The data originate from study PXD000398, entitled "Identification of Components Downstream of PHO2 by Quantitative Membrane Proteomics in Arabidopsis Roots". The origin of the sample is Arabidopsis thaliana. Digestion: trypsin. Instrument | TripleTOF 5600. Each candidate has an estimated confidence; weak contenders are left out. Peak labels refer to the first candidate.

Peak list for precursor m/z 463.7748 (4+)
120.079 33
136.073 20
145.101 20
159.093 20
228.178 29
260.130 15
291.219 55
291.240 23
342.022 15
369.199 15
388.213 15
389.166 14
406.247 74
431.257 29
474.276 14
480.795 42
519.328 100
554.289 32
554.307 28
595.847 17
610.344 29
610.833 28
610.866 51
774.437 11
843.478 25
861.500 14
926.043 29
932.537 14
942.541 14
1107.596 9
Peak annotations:
- y1 +K(+144.10), 291.22
- y2 +D, 406.25
- y3 +L, 519.33
- b5, 861.50
- b5^2+, 431.26
- b6^2+ +V, 480.80
- b7 +M(+15.99), 1107.60
- b7^2+, 554.31
- b8^2+ +L, 610.83
- b5-H2O, 843.48
- b6-H2O, 942.54
Possible peptides:
  (+144.10)-DK(+144.10)LESVM(+15.99)LILDK(+144.10) (confidence 99%)
Chemical formula: C74[13C]9H146N17[15N]3O24S; Monoisotopic mass: 1851.0753 Da; Precursor mass error: -2.8 ppm; Matched intensity: 50%; Cleavages seen: 7 of 11; Measured neutral mass: 1851.070 Da; Stretches of unproven order: D1-S5